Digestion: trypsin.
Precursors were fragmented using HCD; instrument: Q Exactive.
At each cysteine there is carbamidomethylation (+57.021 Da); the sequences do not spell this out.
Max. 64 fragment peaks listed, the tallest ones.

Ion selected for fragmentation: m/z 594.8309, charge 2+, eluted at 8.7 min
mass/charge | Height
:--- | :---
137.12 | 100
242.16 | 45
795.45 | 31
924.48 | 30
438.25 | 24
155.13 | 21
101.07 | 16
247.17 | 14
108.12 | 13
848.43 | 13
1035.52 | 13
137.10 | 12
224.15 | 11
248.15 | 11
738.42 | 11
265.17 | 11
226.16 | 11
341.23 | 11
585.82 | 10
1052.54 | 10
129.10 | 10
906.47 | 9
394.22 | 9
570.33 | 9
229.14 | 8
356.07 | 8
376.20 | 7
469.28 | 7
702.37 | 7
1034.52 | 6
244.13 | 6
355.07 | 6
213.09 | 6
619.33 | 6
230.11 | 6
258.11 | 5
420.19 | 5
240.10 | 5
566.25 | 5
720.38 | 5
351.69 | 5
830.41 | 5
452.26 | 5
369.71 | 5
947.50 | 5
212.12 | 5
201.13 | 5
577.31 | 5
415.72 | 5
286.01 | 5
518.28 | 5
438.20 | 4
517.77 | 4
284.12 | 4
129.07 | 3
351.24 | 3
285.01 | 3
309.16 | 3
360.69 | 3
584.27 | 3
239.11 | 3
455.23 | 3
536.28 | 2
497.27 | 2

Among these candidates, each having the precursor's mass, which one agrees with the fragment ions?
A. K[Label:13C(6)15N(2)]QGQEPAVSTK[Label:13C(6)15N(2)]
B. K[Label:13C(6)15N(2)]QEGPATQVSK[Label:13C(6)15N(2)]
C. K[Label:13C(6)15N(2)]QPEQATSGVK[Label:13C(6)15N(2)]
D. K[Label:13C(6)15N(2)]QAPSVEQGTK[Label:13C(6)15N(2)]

B
Matched fragment ions of the b and y series: 6 for A, 18 for B, 8 for C and 6 for D.

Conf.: 99%
Matched peaks:
m/z 155.13: y1
m/z 242.16: y2
m/z 341.23: y3
m/z 469.28: y4
m/z 570.33: y5
m/z 738.42: y7
m/z 369.71: y7 2+
m/z 795.45: y8
m/z 924.48: y9
m/z 1052.54: y10
m/z 265.17: b2
m/z 394.22: b3
m/z 619.33: b6
m/z 720.38: b7
m/z 360.69: b7 2+
m/z 848.43: b8
m/z 947.50: b9
m/z 517.77: b10 2+
m/z 137.12: y1-H2O
m/z 224.15: y2-H2O
m/z 452.26: y4-NH3
m/z 906.47: y9-H2O
m/z 1035.52: y10-NH3
m/z 247.17: b2-H2O
m/z 248.15: b2-NH3
m/z 376.20: b3-H2O
m/z 702.37: b7-H2O
m/z 351.69: b7-H2O 2+
m/z 415.72: b8-H2O 2+
m/z 585.82: parent-H2O 2+
m/z 230.11: internal TQ
m/z 240.10: internal QE-H2O
m/z 258.11: internal QE
m/z 284.12: internal EGP
m/z 497.27: internal PATQV
m/z 101.07: imm Q
m/z 518.28: b10 2+ isotope